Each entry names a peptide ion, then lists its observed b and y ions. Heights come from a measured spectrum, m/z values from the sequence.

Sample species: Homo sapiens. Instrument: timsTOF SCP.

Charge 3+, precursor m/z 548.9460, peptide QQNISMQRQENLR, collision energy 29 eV
288.203,19 y2
371.167,24 b3
402.246,10 y3
408.228,24 y6 2+
472.257,29 y7 2+
484.251,24 b4
531.289,20 y4
537.777,21 y8 2+
581.293,73 y9 2+
622.296,35 b10 2+
637.835,31 y10 2+
659.347,30 y5
694.857,100 y11 2+
702.324,17 b6
758.886,16 y12 2+
830.383,12 b7
1161.579,6 y9

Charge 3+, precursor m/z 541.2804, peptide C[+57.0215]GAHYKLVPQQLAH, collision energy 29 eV
289.096,53 b3
340.198,89 y3
347.188,60 y6 2+
415.703,100 b7 2+
426.155,21 b4
465.237,46 b8 2+
468.257,50 y4
517.311,43 y9 2+
577.792,62 b10 2+
589.219,39 b5
596.315,33 y5
598.843,42 y10 2+
641.822,78 b11 2+
693.368,50 y6
698.364,38 b12 2+
717.314,50 b6
731.402,62 y13 2+
792.436,24 y7
830.398,28 b7
905.520,28 y8
929.466,21 b8
1154.578,6 b10

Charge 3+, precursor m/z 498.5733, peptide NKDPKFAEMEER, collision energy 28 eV
243.145,73 b2
292.164,47 b5 2+
304.162,83 y2
358.172,55 b3
433.204,57 y3
455.225,72 b4
456.200,75 y7 2+
520.247,100 y8 2+
531.258,59 b9 2+
564.245,61 y4
568.774,77 y9 2+
583.320,68 b5
626.287,71 y10 2+
660.300,84 b11 2+
690.335,47 y11 2+
693.287,65 y5
730.388,35 b6
764.324,73 y6
911.393,52 y7

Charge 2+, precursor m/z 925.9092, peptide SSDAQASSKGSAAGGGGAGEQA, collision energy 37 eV
347.156,92 y3
361.135,71 b4
404.178,39 y4
475.215,83 y5
489.194,42 b5
532.236,98 y6
560.231,15 b6
646.279,59 y8
647.263,98 b7
703.301,58 y9
774.338,78 y10
845.375,56 y11
989.428,100 y13
1291.587,39 y16

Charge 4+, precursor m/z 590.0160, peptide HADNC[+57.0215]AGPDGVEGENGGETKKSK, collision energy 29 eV
234.145,73 y2
299.606,64 b5 2+
324.130,66 b3
335.124,68 b6 2+
362.240,54 y3
363.635,64 b7 2+
389.227,50 y7 2+
417.738,58 y8 2+
438.173,65 b4
474.759,31 y9 2+
490.335,59 y4
539.280,44 y10 2+
567.791,100 y11 2+
591.382,50 y5
598.204,52 b5
632.312,62 y12 2+
669.241,58 b6
681.847,53 y13 2+
710.357,37 y14 2+
720.425,22 y6
726.262,35 b7
767.871,50 y15 2+
777.446,24 y7
816.397,50 y16 2+
823.315,17 b8
844.908,37 y17 2+
948.511,56 y9
995.364,24 b10
998.409,28 b20 2+
1134.575,6 y11